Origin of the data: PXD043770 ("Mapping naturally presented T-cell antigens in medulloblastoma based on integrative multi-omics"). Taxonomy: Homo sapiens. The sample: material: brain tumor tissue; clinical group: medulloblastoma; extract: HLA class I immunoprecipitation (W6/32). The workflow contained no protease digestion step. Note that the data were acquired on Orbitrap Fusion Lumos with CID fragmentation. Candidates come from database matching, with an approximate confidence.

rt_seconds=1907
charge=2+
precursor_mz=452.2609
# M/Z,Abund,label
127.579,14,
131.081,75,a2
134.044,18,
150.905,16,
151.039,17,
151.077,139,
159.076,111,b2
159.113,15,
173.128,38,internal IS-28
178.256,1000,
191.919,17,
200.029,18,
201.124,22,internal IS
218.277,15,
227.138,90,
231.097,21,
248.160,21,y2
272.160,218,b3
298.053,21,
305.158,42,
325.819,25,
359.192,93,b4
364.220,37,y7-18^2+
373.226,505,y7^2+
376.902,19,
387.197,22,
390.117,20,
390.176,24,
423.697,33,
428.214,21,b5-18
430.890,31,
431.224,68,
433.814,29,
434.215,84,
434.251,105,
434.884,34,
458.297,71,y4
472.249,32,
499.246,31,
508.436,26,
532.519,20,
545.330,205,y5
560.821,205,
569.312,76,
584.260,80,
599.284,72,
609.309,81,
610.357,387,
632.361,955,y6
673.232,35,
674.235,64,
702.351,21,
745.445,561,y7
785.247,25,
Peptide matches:
1. SAISSPLTK, probability 99%
PTMs: none; Monoisotopic mass: 902.5073 Da; Explained intensity: 49%; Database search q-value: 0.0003; From protein: A-kinase anchor protein 13 (AKAP13, Q12802); Order not shown by the fragments: S1-A2, P6-L7, T8-K9